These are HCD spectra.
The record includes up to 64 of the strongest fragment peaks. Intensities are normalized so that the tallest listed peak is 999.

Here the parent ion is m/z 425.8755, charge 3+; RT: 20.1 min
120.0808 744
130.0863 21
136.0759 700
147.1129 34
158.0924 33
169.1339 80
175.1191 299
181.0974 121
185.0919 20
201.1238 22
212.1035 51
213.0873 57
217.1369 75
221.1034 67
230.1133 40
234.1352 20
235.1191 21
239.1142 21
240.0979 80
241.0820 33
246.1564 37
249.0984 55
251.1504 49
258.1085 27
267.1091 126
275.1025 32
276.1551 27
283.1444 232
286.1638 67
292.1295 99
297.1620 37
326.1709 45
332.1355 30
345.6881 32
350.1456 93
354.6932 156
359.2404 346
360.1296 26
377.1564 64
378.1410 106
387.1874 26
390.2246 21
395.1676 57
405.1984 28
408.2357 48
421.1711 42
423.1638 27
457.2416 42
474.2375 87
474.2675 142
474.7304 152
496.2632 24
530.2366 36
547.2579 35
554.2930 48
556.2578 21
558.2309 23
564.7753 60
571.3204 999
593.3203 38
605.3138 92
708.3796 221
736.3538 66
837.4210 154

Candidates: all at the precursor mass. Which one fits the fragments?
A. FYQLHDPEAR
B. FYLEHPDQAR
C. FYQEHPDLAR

C, FYQEHPDLAR.

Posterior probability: 99%
Identified fragments: 175.12 [y1+] | 246.16 [y2+] | 359.24 [y3+] | 474.27 [y4+] | 571.32 [y5+] | 286.16 [y5++] | 708.38 [y6+] | 354.69 [y6++] | 837.42 [y7+] | 564.78 [y9++] | 158.09 [y1-NH3+] | 457.24 [y4-NH3+] | 554.29 [y5-NH3+] | 345.69 [y6-H2O++] | 474.24 [y8-H2O++] | 474.73 [y8-NH3++] | 556.26 [y9-NH3++] | 283.14 [a2+] | 185.09 [int(PD-CO)] | 213.09 [int(PD)] | 230.11 [int(QE-CO)] | 235.12 [int(HP)] | 239.11 [int(EH-CO)] | 240.10 [int(QE-H2O)] | 249.10 [int(EH-H2O)] | 258.11 [int(QE)] | 267.11 [int(EH)] | 292.13 [int(YQ)] | 326.17 [int(PDL)] | 350.15 [int(HPD)] | 377.16 [int(QEH-H2O)] | 395.17 [int(QEH)] | 421.17 [int(YQE)] | 558.23 [int(YQEH)] | 120.08 [F immonium] | 136.08 [Y immonium]